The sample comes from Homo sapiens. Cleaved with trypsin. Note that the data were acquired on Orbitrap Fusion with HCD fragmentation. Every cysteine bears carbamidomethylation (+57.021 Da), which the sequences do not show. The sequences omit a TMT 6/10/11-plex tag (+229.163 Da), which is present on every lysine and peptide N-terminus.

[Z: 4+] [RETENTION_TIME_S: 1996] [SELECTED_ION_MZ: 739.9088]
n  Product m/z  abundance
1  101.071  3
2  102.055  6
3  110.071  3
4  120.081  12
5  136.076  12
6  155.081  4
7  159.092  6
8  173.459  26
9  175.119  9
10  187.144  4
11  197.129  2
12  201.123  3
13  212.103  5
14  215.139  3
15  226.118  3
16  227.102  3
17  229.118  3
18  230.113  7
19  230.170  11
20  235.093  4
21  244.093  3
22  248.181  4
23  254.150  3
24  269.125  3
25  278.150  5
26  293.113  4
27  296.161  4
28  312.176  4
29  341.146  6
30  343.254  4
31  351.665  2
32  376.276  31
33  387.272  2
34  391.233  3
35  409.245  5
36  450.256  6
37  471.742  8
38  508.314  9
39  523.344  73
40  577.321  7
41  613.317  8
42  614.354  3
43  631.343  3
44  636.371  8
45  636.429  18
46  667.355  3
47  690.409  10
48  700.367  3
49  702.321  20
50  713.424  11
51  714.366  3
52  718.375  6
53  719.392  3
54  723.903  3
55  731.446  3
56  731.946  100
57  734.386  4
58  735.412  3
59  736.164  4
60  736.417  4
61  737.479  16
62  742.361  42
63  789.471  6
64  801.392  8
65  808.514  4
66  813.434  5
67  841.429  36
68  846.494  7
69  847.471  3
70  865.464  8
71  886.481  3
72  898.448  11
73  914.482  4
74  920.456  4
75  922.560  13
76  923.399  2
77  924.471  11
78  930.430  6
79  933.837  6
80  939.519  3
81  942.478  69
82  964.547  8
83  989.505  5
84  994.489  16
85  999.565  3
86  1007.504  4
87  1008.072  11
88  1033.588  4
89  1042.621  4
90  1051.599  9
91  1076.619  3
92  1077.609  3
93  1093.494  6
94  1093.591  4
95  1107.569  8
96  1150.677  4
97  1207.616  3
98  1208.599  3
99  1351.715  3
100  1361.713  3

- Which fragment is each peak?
    376.276 y1
  523.344 y2
  636.429 y3
  737.479 y4
  808.514 y5
  922.560 y7
  1051.599 y8
  1150.677 y9
  1008.072 y17^2
  450.256 b2
  613.317 b3
  742.361 b4
  841.429 b5
  942.478 b6
  1033.588 y8-H2O
  999.565 y17-NH3^2
  924.471 b6-H2O
  714.366 a4
  813.434 a5
  914.482 a6
  735.412 parent-H2O^4
  187.144 internal TL-CO
  197.129 internal TL-H2O
  201.123 internal VT
  212.103 internal QT-H2O
  215.139 internal TL
  229.118 internal EV
  230.113 internal QT
  244.093 internal EGG
  278.150 internal TPP-H2O
  293.113 internal YE
  296.161 internal TPP
  409.245 internal PPTL
  508.314 internal PPTLV
  636.371 internal PPTLVQ
  101.071 imm. Q
  102.055 imm. E
  120.081 imm. F
  136.076 imm. Y
  230.170 whole tag

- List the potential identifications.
  GYYEVTPPTLVQTQVEGGATLFK
Confidence: near certain, 99%

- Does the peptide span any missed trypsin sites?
  No missed cleavages.